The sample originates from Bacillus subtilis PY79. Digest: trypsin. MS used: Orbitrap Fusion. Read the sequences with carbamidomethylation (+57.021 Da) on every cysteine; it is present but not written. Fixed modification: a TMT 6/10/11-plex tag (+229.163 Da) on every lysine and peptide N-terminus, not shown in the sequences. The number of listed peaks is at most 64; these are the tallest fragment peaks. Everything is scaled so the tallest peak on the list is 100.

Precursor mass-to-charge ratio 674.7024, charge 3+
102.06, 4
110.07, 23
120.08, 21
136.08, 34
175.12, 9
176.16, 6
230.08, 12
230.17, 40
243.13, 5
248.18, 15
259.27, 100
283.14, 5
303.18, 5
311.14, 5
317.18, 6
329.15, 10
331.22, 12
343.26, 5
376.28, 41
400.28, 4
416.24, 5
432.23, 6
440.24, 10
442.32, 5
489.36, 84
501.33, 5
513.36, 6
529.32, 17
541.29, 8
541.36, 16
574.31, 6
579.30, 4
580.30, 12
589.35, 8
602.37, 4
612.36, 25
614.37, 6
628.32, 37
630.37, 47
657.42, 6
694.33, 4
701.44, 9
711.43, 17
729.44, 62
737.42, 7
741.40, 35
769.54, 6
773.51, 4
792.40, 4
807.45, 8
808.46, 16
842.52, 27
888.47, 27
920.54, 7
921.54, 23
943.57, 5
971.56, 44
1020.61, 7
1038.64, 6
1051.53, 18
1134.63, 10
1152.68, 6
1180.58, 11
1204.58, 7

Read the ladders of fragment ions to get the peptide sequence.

Precursor (3+) at m/z 674.7024: neutral mass 2021.085 Da.

y ladder from the C-terminus, baseline water + proton = 19.018:
y1 175.12: +156.10 = R
y? 303.18: +128.06 = a gap, perhaps Q, or A + G
y? 440.24: +137.06 = H
y? 541.29: +101.05 = T
y? 628.32: +87.03 = S
y? 741.40: +113.08 = L/I
y? 888.47: +147.07 = F
y? 1051.53: +163.06 = Y
y? 1180.58: +129.05 = E
Remaining mass between the last y ion and MH+: 841.51 = an unresolved gap

Start at 1.007 (a proton) and follow the b series from the N-terminus:
b? 416.24: +415.23 = a gap, perhaps W, or A + D, or E + G, after taking off the terminal +229.16
b? 529.32: +113.08 = L/I
b? 630.37: +101.05 = T
b? 729.44: +99.07 = V
b? 842.52: +113.08 = L/I
b? 971.56: +129.04 = E
b? 1134.63: +163.07 = Y

Together the steps give [gap 415.23]LTVLEYFLSTH[gap 128.06]R, with each open stretch written as its mass. L stands for leucine or isoleucine, which have the same mass.

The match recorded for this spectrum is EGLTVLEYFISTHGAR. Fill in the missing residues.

415.23 = (+229.16)-EG (calculated 415.227)
128.06 = GA (calculated 128.059)
Total: 2021.078 Da calculated, 2021.085 Da from the precursor.

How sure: 99%
Annotation: 102.06 -> immonium E, 110.07 -> immonium H, 120.08 -> immonium F, 136.08 -> immonium Y, 175.12 -> y1, 230.17 -> intact tag, 243.13 -> internal-LE, 283.14 -> internal-YF-CO, 303.18 -> y3, 311.14 -> internal-YF, 331.22 -> a1, 416.24 -> b2, 440.24 -> y4, 501.33 -> a3, 529.32 -> b3, 541.29 -> y5, 602.37 -> a4, 612.36 -> b4-H2O, 628.32 -> y6, 630.37 -> b4, 701.44 -> a5, 711.43 -> b5-H2O, 729.44 -> b5, 741.40 -> y7, 842.52 -> b6, 888.47 -> y8, 943.57 -> a7, 971.56 -> b7, 1051.53 -> y9, 1134.63 -> b8, 1180.58 -> y10